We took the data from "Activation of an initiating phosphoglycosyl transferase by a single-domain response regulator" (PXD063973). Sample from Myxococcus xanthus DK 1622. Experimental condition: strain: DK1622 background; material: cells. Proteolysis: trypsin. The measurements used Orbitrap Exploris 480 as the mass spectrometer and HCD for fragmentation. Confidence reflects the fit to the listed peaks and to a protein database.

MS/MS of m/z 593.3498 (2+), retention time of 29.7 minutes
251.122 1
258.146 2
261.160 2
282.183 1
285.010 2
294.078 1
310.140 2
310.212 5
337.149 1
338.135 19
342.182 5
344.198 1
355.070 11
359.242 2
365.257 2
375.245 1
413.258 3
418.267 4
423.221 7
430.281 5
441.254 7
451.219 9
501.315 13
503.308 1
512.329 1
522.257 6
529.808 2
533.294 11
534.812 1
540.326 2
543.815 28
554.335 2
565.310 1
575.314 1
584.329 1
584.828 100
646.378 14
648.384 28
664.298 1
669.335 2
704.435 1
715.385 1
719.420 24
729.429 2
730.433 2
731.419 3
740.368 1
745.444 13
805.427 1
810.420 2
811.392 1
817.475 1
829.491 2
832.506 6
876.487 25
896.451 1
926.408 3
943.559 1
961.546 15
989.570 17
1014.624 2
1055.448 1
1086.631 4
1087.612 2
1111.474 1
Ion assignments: 418.267 = y4, 533.294 = y5 +N[Deamidated], 646.378 = y6 +I, 745.444 = y7 +V, 876.487 = y8 +M, 989.570 = y9 +L, 1086.631 = y10 +P, 543.815 = y10++, 310.212 = b3 +VPL, 441.254 = b4 +M, 540.326 = b5 +V, 258.146 = y5-H2O++, 534.812 = y10-H2O++, 413.258 = a4, 512.329 = a5, 342.182 = PLM internal, 344.198 = LMV internal, 554.335 = PLMVI internal
Possible peptides:
1. VPLMVIN[Deamidated]GTLK | 0.99
Mass error: +1.0 ppm
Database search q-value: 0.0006
Taxon: Myxococcus xanthus